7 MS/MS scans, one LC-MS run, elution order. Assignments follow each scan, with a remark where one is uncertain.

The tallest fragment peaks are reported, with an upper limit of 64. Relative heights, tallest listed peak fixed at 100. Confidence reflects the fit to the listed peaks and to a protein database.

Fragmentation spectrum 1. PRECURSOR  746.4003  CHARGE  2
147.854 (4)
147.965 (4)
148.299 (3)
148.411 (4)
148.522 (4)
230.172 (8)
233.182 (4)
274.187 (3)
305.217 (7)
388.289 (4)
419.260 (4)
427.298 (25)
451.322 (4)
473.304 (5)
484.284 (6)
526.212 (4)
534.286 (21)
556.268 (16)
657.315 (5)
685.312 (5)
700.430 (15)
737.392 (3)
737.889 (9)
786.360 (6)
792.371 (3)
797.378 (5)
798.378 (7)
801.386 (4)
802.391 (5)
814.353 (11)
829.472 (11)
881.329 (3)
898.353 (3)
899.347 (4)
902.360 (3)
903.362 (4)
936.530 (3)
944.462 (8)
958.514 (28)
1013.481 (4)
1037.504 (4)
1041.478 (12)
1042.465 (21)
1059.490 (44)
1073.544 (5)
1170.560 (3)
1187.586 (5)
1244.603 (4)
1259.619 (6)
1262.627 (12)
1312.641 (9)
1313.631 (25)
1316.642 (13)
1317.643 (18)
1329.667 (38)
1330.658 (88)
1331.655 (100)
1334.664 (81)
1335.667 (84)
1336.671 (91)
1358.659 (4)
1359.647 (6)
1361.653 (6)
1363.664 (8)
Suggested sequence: [TMTpro]-NDEELNK[TMTpro], carrying a sodium ion in place of a proton (+21.982 Da) at an undetermined site [0.40]
Peak annotations:
147.854 (4) "n/a"
147.965 (4) "n/a"
148.299 (3) "n/a"
148.411 (4) "n/a"
148.522 (4) "n/a"
230.172 (8) "n/a"
233.182 (4) "n/a"
274.187 (3) "n/a"
305.217 (7) "intact tag"
388.289 (4) "n/a"
419.260 (4) "b1"
427.298 (25) "n/a"
451.322 (4) "y1"
473.304 (5) "n/a"
484.284 (6) "n/a"
526.212 (4) "n/a"
534.286 (21) "b2"
556.268 (16) "n/a"
657.315 (5) "n/a"
685.312 (5) "n/a"
700.430 (15) "n/a"
737.392 (3) "precursor-H2O²⁺"
737.889 (9) "precursor-NH3²⁺"
786.360 (6) "a4"
792.371 (3) "n/a"
797.378 (5) "n/a"
798.378 (7) "n/a"
801.386 (4) "n/a"
802.391 (5) "n/a"
814.353 (11) "b4"
829.472 (11) "y4"
881.329 (3) "n/a"
898.353 (3) "n/a"
899.347 (4) "n/a"
902.360 (3) "n/a"
903.362 (4) "n/a"
936.530 (3) "n/a"
944.462 (8) "n/a"
958.514 (28) "y5"
1013.481 (4) "a6"
1037.504 (4) "n/a"
1041.478 (12) "b6"
1042.465 (21) "n/a"
1059.490 (44) "n/a"
1073.544 (5) "y6"
1170.560 (3) "n/a"
1187.586 (5) "n/a"
1244.603 (4) "n/a"
1259.619 (6) "n/a"
1262.627 (12) "n/a"
1312.641 (9) "n/a"
1313.631 (25) "n/a"
1316.642 (13) "n/a"
1317.643 (18) "n/a"
1329.667 (38) "n/a"
1330.658 (88) "n/a"
1331.655 (100) "n/a"
1334.664 (81) "n/a"
1335.667 (84) "n/a"
1336.671 (91) "n/a"
1358.659 (4) "n/a"
1359.647 (6) "n/a"
1361.653 (6) "n/a"
1363.664 (8) "n/a"

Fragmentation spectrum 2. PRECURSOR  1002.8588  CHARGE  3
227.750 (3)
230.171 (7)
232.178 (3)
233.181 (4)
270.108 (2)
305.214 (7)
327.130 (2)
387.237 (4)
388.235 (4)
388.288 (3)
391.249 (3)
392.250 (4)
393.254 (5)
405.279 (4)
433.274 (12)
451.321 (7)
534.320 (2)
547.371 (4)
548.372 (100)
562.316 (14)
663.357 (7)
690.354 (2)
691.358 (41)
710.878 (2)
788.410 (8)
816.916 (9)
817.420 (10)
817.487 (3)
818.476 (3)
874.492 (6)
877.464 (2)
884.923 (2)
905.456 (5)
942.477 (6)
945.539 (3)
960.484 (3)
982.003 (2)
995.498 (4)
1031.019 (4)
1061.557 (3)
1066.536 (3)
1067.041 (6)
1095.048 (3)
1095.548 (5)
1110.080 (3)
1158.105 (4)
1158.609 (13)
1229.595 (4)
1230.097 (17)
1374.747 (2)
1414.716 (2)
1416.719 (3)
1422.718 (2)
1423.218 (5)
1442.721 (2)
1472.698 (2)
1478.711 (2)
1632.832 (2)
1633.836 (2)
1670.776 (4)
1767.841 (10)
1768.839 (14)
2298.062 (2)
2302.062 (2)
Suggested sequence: [TMTpro]-QEEPPPGPQRPDQSAAAAGPGDPK[TMTpro] as its M+1 isotope [0.98]
Elemental formula: C117[13C]14H207N33[15N]4O43 | Monoisotopic mass: 3004.5500 Da
Peak annotations:
227.750 (3) "n/a"
230.171 (7) "n/a"
232.178 (3) "n/a"
233.181 (4) "n/a"
270.108 (2) "internal PGD"
305.214 (7) "intact tag"
327.130 (2) "internal GPGD"
387.237 (4) "n/a"
388.235 (4) "n/a"
388.288 (3) "n/a"
391.249 (3) "n/a"
392.250 (4) "n/a"
393.254 (5) "n/a"
405.279 (4) "a1"
433.274 (12) "b1"
451.321 (7) "y1"
534.320 (2) "a2"
547.371 (4) "n/a"
548.372 (100) "y2"
562.316 (14) "b2"
663.357 (7) "a3"
690.354 (2) "n/a"
691.358 (41) "b3"
710.878 (2) "b10²⁺"
788.410 (8) "b4"
816.916 (9) "b12²⁺"
817.420 (10) "b12²⁺+i"
817.487 (3) "n/a"
818.476 (3) "n/a"
874.492 (6) "y6"
877.464 (2) "n/a"
884.923 (2) "n/a"
905.456 (5) "n/a"
942.477 (6) "n/a"
945.539 (3) "y7"
960.484 (3) "n/a"
982.003 (2) "n/a"
995.498 (4) "b16²⁺"
1031.019 (4) "b17²⁺"
1061.557 (3) "n/a"
1066.536 (3) "b18²⁺"
1067.041 (6) "b18²⁺+i"
1095.048 (3) "b19²⁺"
1095.548 (5) "b19²⁺+i"
1110.080 (3) "n/a"
1158.105 (4) "y21²⁺"
1158.609 (13) "y21²⁺+i"
1229.595 (4) "b22²⁺"
1230.097 (17) "b22²⁺+i"
1374.747 (2) "n/a"
1414.716 (2) "n/a"
1416.719 (3) "n/a"
1422.718 (2) "n/a"
1423.218 (5) "n/a"
1442.721 (2) "n/a"
1472.698 (2) "n/a"
1478.711 (2) "n/a"
1632.832 (2) "b12"
1633.836 (2) "b12+i"
1670.776 (4) "n/a"
1767.841 (10) "n/a"
1768.839 (14) "n/a"
2298.062 (2) "n/a"
2302.062 (2) "n/a"

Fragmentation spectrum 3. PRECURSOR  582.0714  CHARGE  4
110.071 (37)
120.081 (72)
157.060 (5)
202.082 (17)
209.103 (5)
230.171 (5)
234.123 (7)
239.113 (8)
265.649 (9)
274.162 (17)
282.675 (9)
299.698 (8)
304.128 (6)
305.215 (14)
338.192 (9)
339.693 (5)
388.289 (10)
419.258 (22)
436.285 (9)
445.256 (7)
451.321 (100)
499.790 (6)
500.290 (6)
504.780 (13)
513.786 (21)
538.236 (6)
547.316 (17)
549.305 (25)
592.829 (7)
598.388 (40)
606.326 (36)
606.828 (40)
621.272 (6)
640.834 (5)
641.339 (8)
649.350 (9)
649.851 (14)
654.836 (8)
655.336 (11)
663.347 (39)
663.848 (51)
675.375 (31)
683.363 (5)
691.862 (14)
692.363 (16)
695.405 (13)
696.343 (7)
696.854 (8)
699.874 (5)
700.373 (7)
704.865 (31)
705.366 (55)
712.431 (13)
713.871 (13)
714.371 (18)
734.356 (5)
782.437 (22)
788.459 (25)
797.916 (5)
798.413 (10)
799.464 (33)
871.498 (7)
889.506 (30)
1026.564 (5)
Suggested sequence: [TMTpro]-NQQITHANNTVSNFK[TMTpro] as its M+1 isotope [0.99]
Elemental formula: C88[13C]14H164N26[15N]4O31 | Monoisotopic mass: 2323.2530 Da
Peak annotations:
110.071 (37) "immonium H"
120.081 (72) "immonium F"
157.060 (5) "n/a"
202.082 (17) "internal SN"
209.103 (5) "internal HA"
230.171 (5) "n/a"
234.123 (7) "n/a"
239.113 (8) "internal TH"
265.649 (9) "n/a"
274.162 (17) "n/a"
282.675 (9) "n/a"
299.698 (8) "y2²⁺"
304.128 (6) "n/a"
305.215 (14) "intact tag"
338.192 (9) "n/a"
339.693 (5) "n/a"
388.289 (10) "n/a"
419.258 (22) "b1"
436.285 (9) "n/a"
445.256 (7) "n/a"
451.321 (100) "y1"
499.790 (6) "n/a"
500.290 (6) "y6²⁺"
504.780 (13) "b6-H2O²⁺"
513.786 (21) "b6²⁺"
538.236 (6) "n/a"
547.316 (17) "b2"
549.305 (25) "b7²⁺"
592.829 (7) "n/a"
598.388 (40) "y2"
606.326 (36) "b8²⁺"
606.828 (40) "b8²⁺+i"
621.272 (6) "n/a"
640.834 (5) "n/a"
641.339 (8) "y9-NH3²⁺"
649.350 (9) "n/a"
649.851 (14) "y9²⁺"
654.836 (8) "b9-NH3²⁺"
655.336 (11) "b9-NH3²⁺+i"
663.347 (39) "b9²⁺"
663.848 (51) "b9²⁺+i"
675.375 (31) "b3"
683.363 (5) "n/a"
691.862 (14) "n/a"
692.363 (16) "n/a"
695.405 (13) "y3-NH3"
696.343 (7) "n/a"
696.854 (8) "n/a"
699.874 (5) "n/a"
700.373 (7) "n/a"
704.865 (31) "b10-H2O²⁺"
705.366 (55) "b10-H2O²⁺+i"
712.431 (13) "y3"
713.871 (13) "b10²⁺"
714.371 (18) "b10²⁺+i"
734.356 (5) "n/a"
782.437 (22) "y4-NH3"
788.459 (25) "b4"
797.916 (5) "b12-H2O²⁺"
798.413 (10) "b12-NH3²⁺"
799.464 (33) "y4"
871.498 (7) "b5-H2O"
889.506 (30) "b5"
1026.564 (5) "b6"

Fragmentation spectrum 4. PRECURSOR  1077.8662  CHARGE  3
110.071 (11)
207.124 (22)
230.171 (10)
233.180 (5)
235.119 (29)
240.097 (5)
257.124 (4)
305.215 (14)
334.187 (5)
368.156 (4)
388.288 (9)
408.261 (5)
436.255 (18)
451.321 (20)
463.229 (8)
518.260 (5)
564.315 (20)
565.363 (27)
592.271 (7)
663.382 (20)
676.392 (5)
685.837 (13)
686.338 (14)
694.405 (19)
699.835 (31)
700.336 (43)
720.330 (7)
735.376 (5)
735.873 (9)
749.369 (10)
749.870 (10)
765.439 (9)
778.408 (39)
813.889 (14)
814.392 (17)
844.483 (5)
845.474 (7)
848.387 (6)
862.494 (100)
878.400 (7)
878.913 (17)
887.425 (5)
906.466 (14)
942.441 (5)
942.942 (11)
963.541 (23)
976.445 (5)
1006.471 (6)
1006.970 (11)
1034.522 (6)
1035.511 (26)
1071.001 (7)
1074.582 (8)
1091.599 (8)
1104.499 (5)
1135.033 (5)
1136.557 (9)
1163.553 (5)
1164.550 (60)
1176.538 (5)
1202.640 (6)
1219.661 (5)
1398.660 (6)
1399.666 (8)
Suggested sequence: [TMTpro]-MQVDQEEPHVEEQQQQTPAENK[TMTpro] as its M+1 isotope [0.35] / [TMTpro]-MQVDQEEPHVEEQQ[Deamidated]QQTPAENK[TMTpro] [0.35] / [TMTpro]-MQVDQEEPHVEEQ[Deamidated]QQQTPAENK[TMTpro] [0.10]
Peak annotations for the leading candidate:
110.071 (11) "immonium H"
207.124 (22) "internal PH-CO"
230.171 (10) "n/a"
233.180 (5) "n/a"
235.119 (29) "internal PH"
240.097 (5) "n/a"
257.124 (4) "internal QQ"
305.215 (14) "intact tag"
334.187 (5) "internal PHV"
368.156 (4) "n/a"
388.288 (9) "n/a"
408.261 (5) "a1"
436.255 (18) "b1"
451.321 (20) "y1"
463.229 (8) "internal EPHV"
518.260 (5) "n/a"
564.315 (20) "b2"
565.363 (27) "y2"
592.271 (7) "internal PHVEE"
663.382 (20) "b3"
676.392 (5) "y3-H2O"
685.837 (13) "n/a"
686.338 (14) "n/a"
694.405 (19) "y3"
699.835 (31) "b9²⁺"
700.336 (43) "b9²⁺+i"
720.330 (7) "internal PHVEEQ"
735.376 (5) "n/a"
735.873 (9) "n/a"
749.369 (10) "b10²⁺"
749.870 (10) "b10²⁺+i"
765.439 (9) "y4"
778.408 (39) "b4"
813.889 (14) "b11²⁺"
814.392 (17) "b11²⁺+i"
844.483 (5) "y5-H2O"
845.474 (7) "y5-NH3"
848.387 (6) "n/a"
862.494 (100) "y5"
878.400 (7) "n/a"
878.913 (17) "n/a"
887.425 (5) "n/a"
906.466 (14) "b5"
942.441 (5) "b13²⁺"
942.942 (11) "b13²⁺+i"
963.541 (23) "y6"
976.445 (5) "n/a"
1006.471 (6) "b14²⁺"
1006.970 (11) "b14²⁺+i"
1034.522 (6) "n/a"
1035.511 (26) "b6"
1071.001 (7) "n/a"
1074.582 (8) "y7-NH3"
1091.599 (8) "y7"
1104.499 (5) "n/a"
1135.033 (5) "n/a"
1136.557 (9) "a7"
1163.553 (5) "n/a"
1164.550 (60) "b7"
1176.538 (5) "b17-NH3²⁺"
1202.640 (6) "y8-NH3"
1219.661 (5) "y8"
1398.660 (6) "b9"
1399.666 (8) "b9+i"

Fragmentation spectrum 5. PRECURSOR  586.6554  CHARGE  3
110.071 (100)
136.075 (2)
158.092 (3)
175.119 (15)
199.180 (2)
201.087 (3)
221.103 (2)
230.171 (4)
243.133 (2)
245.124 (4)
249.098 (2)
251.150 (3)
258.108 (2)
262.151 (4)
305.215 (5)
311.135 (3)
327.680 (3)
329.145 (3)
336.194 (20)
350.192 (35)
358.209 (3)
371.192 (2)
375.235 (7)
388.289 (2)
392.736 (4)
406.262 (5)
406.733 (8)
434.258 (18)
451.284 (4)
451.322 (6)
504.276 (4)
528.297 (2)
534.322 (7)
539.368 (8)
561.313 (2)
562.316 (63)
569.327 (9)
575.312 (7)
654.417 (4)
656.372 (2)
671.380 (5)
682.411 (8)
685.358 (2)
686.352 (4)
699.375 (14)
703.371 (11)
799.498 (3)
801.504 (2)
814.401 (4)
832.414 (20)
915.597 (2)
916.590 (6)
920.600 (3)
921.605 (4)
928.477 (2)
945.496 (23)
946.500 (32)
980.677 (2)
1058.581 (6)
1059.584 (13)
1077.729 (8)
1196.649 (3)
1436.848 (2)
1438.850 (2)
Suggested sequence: [TMTpro]-EQHLLEQAELSR as its M+1 isotope [0.99]
Elemental formula: C69[13C]7H126N20[15N]2O25 | Monoisotopic mass: 1755.9440 Da
Peak annotations:
110.071 (100) "immonium H"
136.075 (2) "n/a"
158.092 (3) "y1-NH3"
175.119 (15) "y1"
199.180 (2) "n/a"
201.087 (3) "internal AE"
221.103 (2) "n/a"
230.171 (4) "n/a"
243.133 (2) "internal LE"
245.124 (4) "y2-NH3"
249.098 (2) "n/a"
251.150 (3) "internal HL"
258.108 (2) "internal EQ"
262.151 (4) "y2"
305.215 (5) "intact tag"
311.135 (3) "internal EQA-H2O"
327.680 (3) "n/a"
329.145 (3) "internal EQA"
336.194 (20) "n/a"
350.192 (35) "b3²⁺"
358.209 (3) "y3-NH3"
371.192 (2) "internal LEQ"
375.235 (7) "y3"
388.289 (2) "n/a"
392.736 (4) "n/a"
406.262 (5) "a1"
406.733 (8) "b4²⁺"
434.258 (18) "b1"
451.284 (4) "n/a"
451.322 (6) "n/a"
504.276 (4) "y4"
528.297 (2) "n/a"
534.322 (7) "a2"
539.368 (8) "n/a"
561.313 (2) "n/a"
562.316 (63) "b2"
569.327 (9) "n/a"
575.312 (7) "y5"
654.417 (4) "n/a"
656.372 (2) "n/a"
671.380 (5) "a3"
682.411 (8) "n/a"
685.358 (2) "y6-H2O"
686.352 (4) "y6-NH3"
699.375 (14) "b3"
703.371 (11) "y6"
799.498 (3) "n/a"
801.504 (2) "n/a"
814.401 (4) "y7-H2O"
832.414 (20) "y7"
915.597 (2) "n/a"
916.590 (6) "n/a"
920.600 (3) "n/a"
921.605 (4) "n/a"
928.477 (2) "y8-NH3"
945.496 (23) "y8"
946.500 (32) "y8+i"
980.677 (2) "n/a"
1058.581 (6) "y9"
1059.584 (13) "y9+i"
1077.729 (8) "n/a"
1196.649 (3) "n/a"
1436.848 (2) "n/a"
1438.850 (2) "n/a"

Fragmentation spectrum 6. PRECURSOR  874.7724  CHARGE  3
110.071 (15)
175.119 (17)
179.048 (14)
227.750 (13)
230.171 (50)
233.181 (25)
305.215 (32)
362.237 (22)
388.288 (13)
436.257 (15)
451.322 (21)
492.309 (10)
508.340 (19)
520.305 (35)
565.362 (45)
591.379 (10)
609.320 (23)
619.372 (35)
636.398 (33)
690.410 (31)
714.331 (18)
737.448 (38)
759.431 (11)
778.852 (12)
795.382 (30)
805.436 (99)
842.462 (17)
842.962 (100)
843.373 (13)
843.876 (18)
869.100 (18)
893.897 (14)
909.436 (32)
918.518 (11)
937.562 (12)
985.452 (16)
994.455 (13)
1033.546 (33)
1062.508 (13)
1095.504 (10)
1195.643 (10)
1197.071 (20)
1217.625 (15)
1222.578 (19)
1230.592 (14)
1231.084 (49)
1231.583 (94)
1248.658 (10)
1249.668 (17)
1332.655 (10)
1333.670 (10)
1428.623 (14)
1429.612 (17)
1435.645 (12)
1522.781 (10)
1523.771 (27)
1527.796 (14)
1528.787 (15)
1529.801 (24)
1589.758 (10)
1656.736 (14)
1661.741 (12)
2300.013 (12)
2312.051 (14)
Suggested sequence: [TMTpro]-GGTVADLDEQDEETVTAGGK[TMTpro] + a sodium ion in place of a proton (+21.982 Da) (site open) [0.90]
Peak annotations:
110.071 (15) "n/a"
175.119 (17) "n/a"
179.048 (14) "n/a"
227.750 (13) "n/a"
230.171 (50) "n/a"
233.181 (25) "n/a"
305.215 (32) "intact tag"
362.237 (22) "b1"
388.288 (13) "n/a"
436.257 (15) "n/a"
451.322 (21) "y1"
492.309 (10) "a3"
508.340 (19) "y2"
520.305 (35) "b3"
565.362 (45) "y3"
591.379 (10) "a4"
609.320 (23) "y9²⁺"
619.372 (35) "b4"
636.398 (33) "y4"
690.410 (31) "b5"
714.331 (18) "n/a"
737.448 (38) "y5"
759.431 (11) "n/a"
778.852 (12) "n/a"
795.382 (30) "y12²⁺"
805.436 (99) "b6"
842.462 (17) "n/a"
842.962 (100) "n/a"
843.373 (13) "n/a"
843.876 (18) "n/a"
869.100 (18) "precursor-NH3³⁺"
893.897 (14) "n/a"
909.436 (32) "y14²⁺"
918.518 (11) "b7"
937.562 (12) "y7"
985.452 (16) "n/a"
994.455 (13) "n/a"
1033.546 (33) "b8"
1062.508 (13) "n/a"
1095.504 (10) "n/a"
1195.643 (10) "n/a"
1197.071 (20) "n/a"
1217.625 (15) "y9"
1222.578 (19) "n/a"
1230.592 (14) "n/a"
1231.084 (49) "n/a"
1231.583 (94) "n/a"
1248.658 (10) "n/a"
1249.668 (17) "n/a"
1332.655 (10) "y10"
1333.670 (10) "y10+i"
1428.623 (14) "n/a"
1429.612 (17) "n/a"
1435.645 (12) "n/a"
1522.781 (10) "n/a"
1523.771 (27) "n/a"
1527.796 (14) "n/a"
1528.787 (15) "n/a"
1529.801 (24) "n/a"
1589.758 (10) "y12"
1656.736 (14) "n/a"
1661.741 (12) "n/a"
2300.013 (12) "n/a"
2312.051 (14) "n/a"

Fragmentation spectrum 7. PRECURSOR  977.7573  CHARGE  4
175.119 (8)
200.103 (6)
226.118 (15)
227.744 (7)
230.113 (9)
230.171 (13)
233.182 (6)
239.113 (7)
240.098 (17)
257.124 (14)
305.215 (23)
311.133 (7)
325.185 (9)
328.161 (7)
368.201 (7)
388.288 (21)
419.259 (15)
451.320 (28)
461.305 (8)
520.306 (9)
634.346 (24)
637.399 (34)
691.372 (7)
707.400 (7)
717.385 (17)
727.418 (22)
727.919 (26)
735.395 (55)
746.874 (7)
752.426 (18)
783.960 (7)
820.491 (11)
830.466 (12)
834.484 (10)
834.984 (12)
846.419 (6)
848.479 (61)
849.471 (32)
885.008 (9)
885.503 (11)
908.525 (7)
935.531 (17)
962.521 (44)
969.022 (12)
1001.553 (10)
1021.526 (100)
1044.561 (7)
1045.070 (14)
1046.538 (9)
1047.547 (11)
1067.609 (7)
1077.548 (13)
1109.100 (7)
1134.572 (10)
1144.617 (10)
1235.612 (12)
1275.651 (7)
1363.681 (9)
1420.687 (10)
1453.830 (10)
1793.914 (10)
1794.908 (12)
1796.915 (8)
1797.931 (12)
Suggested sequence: [TMTpro]-NTNTINN[Deamidated]GTQQQAQSMTTTIK[TMTpro]PGDDWK[TMTpro] as its M+2 isotope [0.90]
Elemental formula: C147[13C]21H272N40[15N]6O57S | Monoisotopic mass: 3905.0047 Da
Peak annotations:
175.119 (8) "n/a"
200.103 (6) "internal QA"
226.118 (15) "n/a"
227.744 (7) "n/a"
230.113 (9) "internal TQ"
230.171 (13) "n/a"
233.182 (6) "n/a"
239.113 (7) "n/a"
240.098 (17) "n/a"
257.124 (14) "internal QQ"
305.215 (23) "intact tag"
311.133 (7) "n/a"
325.185 (9) "n/a"
328.161 (7) "internal QQA"
368.201 (7) "y3-NH3²⁺"
388.288 (21) "n/a"
419.259 (15) "b1"
451.320 (28) "y1"
461.305 (8) "n/a"
520.306 (9) "b2"
634.346 (24) "b3"
637.399 (34) "y2"
691.372 (7) "n/a"
707.400 (7) "a4"
717.385 (17) "b4-H2O"
727.418 (22) "y7²⁺"
727.919 (26) "y7²⁺+i"
735.395 (55) "b4"
746.874 (7) "n/a"
752.426 (18) "y3"
783.960 (7) "y8²⁺"
820.491 (11) "n/a"
830.466 (12) "b5-H2O"
834.484 (10) "y9²⁺"
834.984 (12) "y9²⁺+i"
846.419 (6) "n/a"
848.479 (61) "b5"
849.471 (32) "n/a"
885.008 (9) "y10²⁺"
885.503 (11) "y10²⁺+i"
908.525 (7) "n/a"
935.531 (17) "y11²⁺"
962.521 (44) "b6"
969.022 (12) "n/a"
1001.553 (10) "n/a"
1021.526 (100) "y6"
1044.561 (7) "y13²⁺"
1045.070 (14) "y13²⁺+i"
1046.538 (9) "n/a"
1047.547 (11) "n/a"
1067.609 (7) "n/a"
1077.548 (13) "b7"
1109.100 (7) "n/a"
1134.572 (10) "b8"
1144.617 (10) "n/a"
1235.612 (12) "b9"
1275.651 (7) "n/a"
1363.681 (9) "b10"
1420.687 (10) "n/a"
1453.830 (10) "y7"
1793.914 (10) "n/a"
1794.908 (12) "n/a"
1796.915 (8) "n/a"
1797.931 (12) "n/a"

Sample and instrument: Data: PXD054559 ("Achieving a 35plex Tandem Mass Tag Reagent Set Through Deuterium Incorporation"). Organism: Homo sapiens. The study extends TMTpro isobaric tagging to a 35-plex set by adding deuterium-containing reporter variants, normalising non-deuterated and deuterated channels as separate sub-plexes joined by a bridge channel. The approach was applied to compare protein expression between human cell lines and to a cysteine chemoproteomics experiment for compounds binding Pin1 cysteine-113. Sample details: material: cells. enzyme=trypsin. Note that fragmentation was by HCD.